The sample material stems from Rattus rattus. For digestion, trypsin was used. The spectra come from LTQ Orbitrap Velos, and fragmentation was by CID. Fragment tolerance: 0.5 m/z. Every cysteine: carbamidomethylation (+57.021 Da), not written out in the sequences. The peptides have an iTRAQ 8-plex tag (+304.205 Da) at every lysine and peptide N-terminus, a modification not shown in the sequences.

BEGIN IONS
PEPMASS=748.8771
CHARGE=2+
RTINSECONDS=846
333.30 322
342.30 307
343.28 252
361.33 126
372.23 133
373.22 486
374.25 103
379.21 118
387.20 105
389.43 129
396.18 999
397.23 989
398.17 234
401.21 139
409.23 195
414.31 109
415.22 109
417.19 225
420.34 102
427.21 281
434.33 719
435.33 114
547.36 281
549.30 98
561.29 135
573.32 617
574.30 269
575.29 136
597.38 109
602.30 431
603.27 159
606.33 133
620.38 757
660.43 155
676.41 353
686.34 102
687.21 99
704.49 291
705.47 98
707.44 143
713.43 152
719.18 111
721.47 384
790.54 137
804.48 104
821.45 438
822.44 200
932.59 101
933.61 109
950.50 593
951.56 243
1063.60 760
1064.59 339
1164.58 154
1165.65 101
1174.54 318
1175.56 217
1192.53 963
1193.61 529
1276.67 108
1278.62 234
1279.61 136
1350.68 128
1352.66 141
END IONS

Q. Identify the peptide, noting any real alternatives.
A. EIENTGSESAR (99%)

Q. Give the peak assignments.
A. y3+ at 333.30, y5+ at 549.30, y6+ at 606.33, y7+ at 707.44, y8+ at 821.45, y9+ at 950.50, y10+ at 1063.60, b1+ at 434.33, b2+ at 547.36, b3+ at 676.41, b4+ at 790.54, b8+ at 1164.58, b1+ M+1 at 435.33, y8+ M+1 at 822.44, y9+ M+1 at 951.56, y10+ M+1 at 1064.59, b8+ M+1 at 1165.65

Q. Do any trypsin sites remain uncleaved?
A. Zero missed sites.

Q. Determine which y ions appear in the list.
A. y3, y5, y6, y7, y8, y9 and y10.

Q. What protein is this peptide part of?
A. A-kinase anchor protein 13 (Akap13, F1M3G7, Rattus norvegicus), residues 1253 to 1263.

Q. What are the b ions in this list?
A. b1, b2, b3, b4 and b8.